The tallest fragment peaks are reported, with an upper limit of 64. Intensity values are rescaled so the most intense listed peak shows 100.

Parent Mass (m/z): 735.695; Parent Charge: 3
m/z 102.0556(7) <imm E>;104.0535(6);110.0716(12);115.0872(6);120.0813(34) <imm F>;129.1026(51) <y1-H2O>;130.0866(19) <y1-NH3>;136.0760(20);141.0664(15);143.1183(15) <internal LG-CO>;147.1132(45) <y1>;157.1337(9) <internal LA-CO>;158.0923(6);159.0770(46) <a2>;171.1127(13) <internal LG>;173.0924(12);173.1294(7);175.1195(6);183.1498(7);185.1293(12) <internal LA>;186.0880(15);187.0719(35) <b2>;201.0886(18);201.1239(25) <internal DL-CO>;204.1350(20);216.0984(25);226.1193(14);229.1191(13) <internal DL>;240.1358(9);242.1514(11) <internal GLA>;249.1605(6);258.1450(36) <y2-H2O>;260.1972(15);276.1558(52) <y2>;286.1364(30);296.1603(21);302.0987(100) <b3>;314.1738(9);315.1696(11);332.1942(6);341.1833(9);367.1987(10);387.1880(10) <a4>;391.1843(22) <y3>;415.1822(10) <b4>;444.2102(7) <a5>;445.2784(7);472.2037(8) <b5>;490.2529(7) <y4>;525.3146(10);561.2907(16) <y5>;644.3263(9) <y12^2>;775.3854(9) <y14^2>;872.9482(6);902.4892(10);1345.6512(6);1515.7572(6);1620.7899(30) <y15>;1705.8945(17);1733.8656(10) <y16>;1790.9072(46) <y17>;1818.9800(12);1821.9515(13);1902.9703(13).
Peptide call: N(deam)ADLGLAFDGDGDRLIAVDEK
Certainty: favoured
Runners-up: N(deam)ADIGLAFDGDGDRLIAVDEK (outside chance)

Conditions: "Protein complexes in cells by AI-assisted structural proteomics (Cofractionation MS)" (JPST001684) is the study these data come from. Taxonomy: Bacillus subtilis subsp. subtilis str. 168. Peptides were generated by digestion with trypsin. Source instrument: Q Exactive.